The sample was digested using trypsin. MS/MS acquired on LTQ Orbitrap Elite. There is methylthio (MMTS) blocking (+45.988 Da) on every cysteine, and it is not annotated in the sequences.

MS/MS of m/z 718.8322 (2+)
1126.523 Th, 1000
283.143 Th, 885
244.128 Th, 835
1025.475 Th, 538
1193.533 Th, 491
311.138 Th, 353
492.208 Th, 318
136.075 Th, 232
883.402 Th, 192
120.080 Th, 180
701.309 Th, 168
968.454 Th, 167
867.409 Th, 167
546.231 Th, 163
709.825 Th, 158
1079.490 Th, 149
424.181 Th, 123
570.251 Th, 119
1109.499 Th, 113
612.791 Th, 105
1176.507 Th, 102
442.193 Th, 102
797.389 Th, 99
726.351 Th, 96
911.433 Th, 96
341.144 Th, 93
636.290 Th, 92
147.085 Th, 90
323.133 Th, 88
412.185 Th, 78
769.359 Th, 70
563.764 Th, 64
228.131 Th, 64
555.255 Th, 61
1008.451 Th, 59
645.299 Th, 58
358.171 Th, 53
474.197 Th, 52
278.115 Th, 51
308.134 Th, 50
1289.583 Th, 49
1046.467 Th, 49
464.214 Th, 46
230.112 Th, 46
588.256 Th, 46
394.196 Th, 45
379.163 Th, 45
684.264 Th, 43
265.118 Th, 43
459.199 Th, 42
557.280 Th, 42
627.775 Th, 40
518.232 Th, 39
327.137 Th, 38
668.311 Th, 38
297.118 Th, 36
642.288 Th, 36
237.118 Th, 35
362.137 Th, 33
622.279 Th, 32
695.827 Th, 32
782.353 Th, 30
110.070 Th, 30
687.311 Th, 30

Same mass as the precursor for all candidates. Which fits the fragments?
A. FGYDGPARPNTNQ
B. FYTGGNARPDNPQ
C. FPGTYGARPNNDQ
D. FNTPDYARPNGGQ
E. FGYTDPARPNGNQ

Best fit: B
Ion matches (b and y): 2 for A, 17 for B, 2 for C, 2 for D and 3 for E.

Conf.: confident, 99%
Fragment assignments: 120.080 immonium F; 136.075 immonium Y; 244.128 y2; 265.118 internal YT; 283.143 a2; 311.138 b2; 341.144 y3-NH3; 358.171 y3; 379.163 internal YTGG; 412.185 b3; 424.181 internal PDNP; 555.255 y11-NH3++; 563.764 y11++; 570.251 y5; 636.290 y12-H2O++; 645.299 y12++; 709.825 prec-H2O++; 726.351 y6; 797.389 y7; 867.409 b8; 911.433 y8; 968.454 y9; 1008.451 y10-NH3; 1025.475 y10; 1079.490 b10; 1109.499 y11-NH3; 1126.523 y11; 1176.507 b11-NH3; 1193.533 b11; 1289.583 y12